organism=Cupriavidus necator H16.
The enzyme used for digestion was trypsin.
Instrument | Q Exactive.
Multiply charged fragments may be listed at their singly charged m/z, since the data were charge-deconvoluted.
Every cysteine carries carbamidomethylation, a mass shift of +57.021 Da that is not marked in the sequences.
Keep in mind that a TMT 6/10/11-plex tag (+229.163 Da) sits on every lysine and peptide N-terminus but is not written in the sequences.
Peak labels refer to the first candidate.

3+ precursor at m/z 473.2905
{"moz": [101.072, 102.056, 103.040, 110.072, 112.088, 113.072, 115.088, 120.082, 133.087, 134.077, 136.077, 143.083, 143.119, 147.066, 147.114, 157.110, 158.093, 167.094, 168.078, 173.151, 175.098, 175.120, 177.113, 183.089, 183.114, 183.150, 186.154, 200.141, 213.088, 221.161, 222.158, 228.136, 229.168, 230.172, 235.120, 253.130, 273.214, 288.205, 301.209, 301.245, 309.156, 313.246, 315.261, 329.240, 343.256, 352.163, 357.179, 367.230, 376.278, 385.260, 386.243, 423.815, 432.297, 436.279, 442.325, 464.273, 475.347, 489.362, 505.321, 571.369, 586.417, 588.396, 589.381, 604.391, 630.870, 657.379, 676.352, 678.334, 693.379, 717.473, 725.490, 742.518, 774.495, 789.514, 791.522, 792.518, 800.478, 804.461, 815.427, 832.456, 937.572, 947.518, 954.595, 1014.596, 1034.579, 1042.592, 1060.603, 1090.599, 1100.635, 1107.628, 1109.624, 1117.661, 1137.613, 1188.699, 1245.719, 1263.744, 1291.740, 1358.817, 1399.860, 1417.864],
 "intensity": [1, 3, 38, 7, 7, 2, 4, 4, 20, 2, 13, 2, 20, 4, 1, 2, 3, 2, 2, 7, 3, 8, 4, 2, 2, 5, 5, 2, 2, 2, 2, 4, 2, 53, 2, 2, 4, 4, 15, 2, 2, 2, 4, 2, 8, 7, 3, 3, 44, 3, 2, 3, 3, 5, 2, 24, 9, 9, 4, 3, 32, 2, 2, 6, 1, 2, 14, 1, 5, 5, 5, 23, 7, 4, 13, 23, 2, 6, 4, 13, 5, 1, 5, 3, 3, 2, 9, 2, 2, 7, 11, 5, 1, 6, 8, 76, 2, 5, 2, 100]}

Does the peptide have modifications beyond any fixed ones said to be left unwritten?
No modification to report.

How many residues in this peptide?
8 amino acid residues.

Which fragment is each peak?
376.278  y1 +K
489.362  y2 +I
586.417  y3 +P
742.518  y4 +R
954.595  y6 +PD
1117.661  y7 +Y
301.209  b1 +A
464.273  b2 +Y
676.352  b4 +PD
832.456  b5 +R
1042.592  b7 +PI
725.490  y4-NH3
937.572  y6-NH3
1100.635  y7-NH3
815.427  b5-NH3
273.214  a1
436.279  a2
804.461  a5
1014.596  a7
1417.864  prec
112.088  R-NH3 immonium
136.077  Y immonium
230.172  whole tag

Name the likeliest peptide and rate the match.
AYPDRPIK [very strong, 99%]

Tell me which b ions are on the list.
b1, b2, b4, b5 and b7.